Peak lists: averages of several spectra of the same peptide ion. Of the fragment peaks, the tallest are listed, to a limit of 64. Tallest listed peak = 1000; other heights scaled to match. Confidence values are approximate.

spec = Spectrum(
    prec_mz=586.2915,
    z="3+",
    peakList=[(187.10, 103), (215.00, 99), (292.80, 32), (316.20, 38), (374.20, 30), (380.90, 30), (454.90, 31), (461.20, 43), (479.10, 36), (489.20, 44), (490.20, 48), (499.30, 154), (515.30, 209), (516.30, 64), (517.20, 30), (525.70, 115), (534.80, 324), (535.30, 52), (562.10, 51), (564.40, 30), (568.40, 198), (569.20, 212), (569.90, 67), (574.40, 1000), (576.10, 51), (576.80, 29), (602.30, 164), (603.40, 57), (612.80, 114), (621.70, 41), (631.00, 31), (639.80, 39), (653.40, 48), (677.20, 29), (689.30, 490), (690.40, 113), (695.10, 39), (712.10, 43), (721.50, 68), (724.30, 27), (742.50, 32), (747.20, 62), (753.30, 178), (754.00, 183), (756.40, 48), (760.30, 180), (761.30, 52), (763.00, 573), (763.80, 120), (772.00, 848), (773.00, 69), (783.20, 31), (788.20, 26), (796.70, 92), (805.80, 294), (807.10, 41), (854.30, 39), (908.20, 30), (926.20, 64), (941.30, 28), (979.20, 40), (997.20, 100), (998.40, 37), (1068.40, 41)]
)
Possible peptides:
1) TITYTDSSGAASSPTAVK (99%)
Mods: none
What each peak is: y5 = 515.30 | y6 = 602.30 | y7 = 689.30 | y8 = 760.30 | y14^2+ = 639.80 | y15^2+ = 721.50 | y16^2+ = 772.00 | b2 = 215.00 | b3 = 316.20 | b10^2+ = 499.30 | b11 = 1068.40 | b11^2+ = 534.80 | b13^2+ = 621.70 | b16^2+ = 756.40 | b17^2+ = 805.80 | y16-H2O^2+ = 763.00 | b4-H2O = 461.20 | b6-H2O = 677.20 | b11-H2O^2+ = 525.70 | b12-H2O^2+ = 569.20 | b13-H2O^2+ = 612.80 | b17-H2O^2+ = 796.70 | a2 = 187.10 | y5 isotope = 516.30 | y6 isotope = 603.40 | y7 isotope = 690.40 | y8 isotope = 761.30

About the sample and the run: Sample source (organism): Escherichia coli. The fragmentation method was CID. Fragment tolerance: 0.5 m/z.